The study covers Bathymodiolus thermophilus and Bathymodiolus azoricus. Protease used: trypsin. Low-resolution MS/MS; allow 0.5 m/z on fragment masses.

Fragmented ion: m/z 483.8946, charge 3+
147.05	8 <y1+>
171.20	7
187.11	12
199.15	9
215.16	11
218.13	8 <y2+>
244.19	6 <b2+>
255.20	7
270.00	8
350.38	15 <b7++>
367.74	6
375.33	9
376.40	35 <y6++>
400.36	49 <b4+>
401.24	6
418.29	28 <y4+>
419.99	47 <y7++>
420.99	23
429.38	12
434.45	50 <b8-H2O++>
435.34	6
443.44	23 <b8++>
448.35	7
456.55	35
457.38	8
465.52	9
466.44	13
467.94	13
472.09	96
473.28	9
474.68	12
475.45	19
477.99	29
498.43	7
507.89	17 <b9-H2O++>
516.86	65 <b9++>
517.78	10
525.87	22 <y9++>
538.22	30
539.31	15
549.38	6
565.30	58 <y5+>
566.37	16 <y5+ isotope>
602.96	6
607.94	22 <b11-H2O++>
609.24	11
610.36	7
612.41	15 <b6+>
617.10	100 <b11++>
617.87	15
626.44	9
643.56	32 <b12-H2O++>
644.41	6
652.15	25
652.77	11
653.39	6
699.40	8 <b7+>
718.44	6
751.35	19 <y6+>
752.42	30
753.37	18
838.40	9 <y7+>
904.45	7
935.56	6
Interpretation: KDGVPDSWM(+15.99)EAAK
Estimated probability: 99%
Close rivals: none
Mods: oxidation on M9; Theoretical neutral mass: 1448.6606 Da; Precursor error: +1.0 ppm; Intensity explained: 52%; Bonds covered: 8 of 12; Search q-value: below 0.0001; Precursor neutral mass: 1448.662 Da